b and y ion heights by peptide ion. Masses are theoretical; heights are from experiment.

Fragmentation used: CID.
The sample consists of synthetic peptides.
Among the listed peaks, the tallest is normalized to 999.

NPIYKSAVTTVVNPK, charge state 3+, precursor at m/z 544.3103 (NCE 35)
212.103 76 b2
229.142 76 y4^2
244.166 165 y2
278.676 36 y5^2
325.187 195 b3
329.200 145 y6^2
352.192 21 b6^2
358.208 219 y3
379.724 301 y7^2
387.711 95 b7^2
429.258 237 y8^2
437.245 180 b8^2
457.277 999 y4
464.777 151 y9^2
487.769 238 b9^2
488.250 315 b4
508.293 267 y10^2
538.293 2 b10^2
556.345 590 y5
572.340 223 y11^2
587.827 360 b11^2
616.345 186 b5
637.361 264 b12^2
653.872 484 y12^2
657.393 705 y6
694.383 229 b13^2
703.377 221 b6
710.414 698 y13^2
758.441 753 y7
774.414 158 b7
857.509 87 y8
873.483 288 b8
928.546 20 y9
974.531 80 b9
1015.578 27 y10
1075.578 17 b10
1273.715 3 b12

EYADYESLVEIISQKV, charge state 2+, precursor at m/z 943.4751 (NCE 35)
293.113 25 b2
364.150 13 b3
374.240 42 y3
458.279 26 y8^2
461.272 999 y4
479.177 46 b4
558.337 12 y10^2
574.356 532 y5
642.241 186 b5
687.440 272 y6
704.390 21 y12^2
771.283 182 b6
797.422 56 y14^2
816.483 737 y7
858.315 67 b7
884.936 97 b15^2
915.551 480 y8
971.399 176 b8
1028.635 129 y9
1070.468 430 b9
1115.667 380 y10
1199.510 179 b10
1244.710 241 y11
1312.594 374 b11
1407.773 316 y12
1425.678 599 b12
1512.710 60 b13
1522.800 71 y13
1593.837 42 y14
1640.769 107 b14

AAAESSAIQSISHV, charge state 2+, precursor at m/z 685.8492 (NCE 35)
214.119 24 b3
255.145 118 y2
342.177 606 y3
343.161 140 b4
392.222 13 y7^2
430.193 92 b5
455.261 550 y4
471.256 34 y9^2
514.772 35 y10^2
517.225 114 b6
542.293 999 y5
579.293 97 y11^2
588.262 300 b7
614.812 228 y12^2
627.310 456 b13^2
650.331 151 y13^2
670.352 572 y6
701.346 365 b8
783.436 579 y7
829.405 440 b9
854.473 371 y8
916.437 528 b10
941.505 321 y9
1028.537 430 y10
1029.521 744 b11
1116.553 102 b12
1157.580 71 y11
1228.617 41 y12
1253.612 7 b13

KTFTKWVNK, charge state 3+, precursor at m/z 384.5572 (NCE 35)
115.579 1 b2^2
131.081 2 y2^2
147.113 34 y1
180.616 1 y3^2
189.113 3 b3^2
230.150 18 b2
239.637 1 b4^2
261.156 36 y2
273.655 140 y4^2
303.684 8 b5^2
337.703 17 y5^2
360.224 151 y3
377.218 6 b3
388.227 34 y6^2
396.724 16 b6^2
446.258 16 b7^2
461.761 287 y7^2
478.266 24 b4
503.279 68 b8^2
512.285 999 y8^2
546.303 212 y4
606.361 42 b5
674.398 14 y5
775.446 29 y6
792.440 1 b6
891.509 1 b7
922.515 1 y7

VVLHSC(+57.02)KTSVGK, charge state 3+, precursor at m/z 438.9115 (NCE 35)
147.113 8 y1
199.144 106 b2
204.134 8 y2
225.147 2 b4^2
246.145 5 y5^2
303.203 12 y3
310.192 13 y6^2
312.228 8 b3
390.208 31 y7^2
390.235 31 y4
412.726 27 b7^2
433.724 73 y8^2
449.287 21 b4
463.250 5 b8^2
491.282 29 y5
502.253 84 y9^2
506.766 7 b9^2
536.319 13 b5
556.300 9 b10^2
558.795 999 y10^2
584.811 13 b11^2
608.329 201 y11^2
619.377 8 y6
696.350 10 b6
779.408 3 y7
824.445 12 b7
866.440 27 y8
925.492 1 b8
1003.499 1 y9
1012.524 1 b9

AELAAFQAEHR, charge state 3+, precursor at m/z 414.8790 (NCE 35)
156.593 4 y2^2
175.119 2 y1
201.087 141 b2
256.632 1 y4^2
312.178 3 y2
314.171 27 b3
320.662 4 y5^2
385.208 13 b4
394.196 23 y6^2
429.714 52 y7^2
441.220 3 y3
456.245 6 b5
465.233 210 y8^2
512.258 11 y4
521.775 999 y9^2
534.759 1 b10^2
586.296 55 y10^2
603.314 2 b6
640.316 2 y5
731.372 2 b7
787.385 1 y6
802.409 1 b8
858.422 1 y7
929.459 1 y8
931.452 1 b9

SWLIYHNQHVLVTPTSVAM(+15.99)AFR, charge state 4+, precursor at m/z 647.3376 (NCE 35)
197.116 11 y3^2
270.634 23 y4^2
274.119 71 b2
306.152 185 y5^2
322.187 183 y2
355.686 117 y6^2
387.203 58 b3
393.224 237 y3
399.202 113 y7^2
497.602 67 b12^3
498.253 179 y9^2
500.287 46 b4
515.613 31 y14^3
521.759 19 b8^2
531.284 59 b13^3
540.260 616 y4
558.299 63 y15^3
563.635 22 b14^3
590.288 144 b9^2
596.314 64 y16^3
597.318 216 b15^3
611.297 999 y5
626.328 246 b16^3
639.823 93 b10^2
642.000 16 y17^3
654.853 17 y12^2
663.350 20 b5
683.030 498 b18^3
696.355 47 y18^3
696.365 47 b11^2
704.387 30 y13^2
710.365 134 y6
732.042 330 b19^3
734.049 50 y19^3
745.899 104 b12^2
755.721 474 b20^3
771.744 10 y20^3
796.423 536 b13^2
797.397 281 y7
800.409 90 b6
833.770 46 y21^3
844.949 47 b14^2
895.473 312 b15^2
898.445 62 y8
914.452 25 b7
938.989 634 b16^2
962.497 16 y17^2
988.523 282 b17^2
995.498 8 y9
1024.042 48 b18^2
1042.510 9 b8
1096.546 10 y10
1097.559 12 b19^2
1100.570 20 y19^2
1133.078 23 b20^2
1195.614 5 y11
1278.638 10 b10
1391.722 6 b11
1490.790 12 b12
1591.838 2 b13

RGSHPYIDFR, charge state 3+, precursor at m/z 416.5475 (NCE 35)
151.085 1 b3^2
161.597 1 y2^2
175.119 21 y1
214.130 4 b2
219.614 26 b4^2
268.140 17 b5^2
275.653 1 y4^2
301.162 12 b3
322.187 999 y2
349.672 130 b6^2
357.184 4 y5^2
405.711 653 y6^2
406.214 362 b7^2
437.214 44 y3
438.221 779 b4
463.728 992 b8^2
474.240 3 y7^2
535.274 2 b5
537.262 5 b9^2
546.267 8 y9^2
550.298 163 y4
698.337 5 b6
713.362 54 y5
810.414 31 y6
811.421 14 b7
926.448 1 b8

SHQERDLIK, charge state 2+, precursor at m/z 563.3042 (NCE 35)
225.098 313 b2
260.197 85 y2
319.654 4 b5^2
353.157 55 b3
373.281 258 y3
377.167 174 b6^2
387.229 11 y6^2
433.709 670 b7^2
451.259 44 y7^2
482.199 124 b4
488.308 61 y4
490.251 760 b8^2
519.788 223 y8^2
638.300 52 b5
644.409 167 y5
753.327 615 b6
773.452 207 y6
866.411 423 b7
901.510 457 y7
979.496 999 b8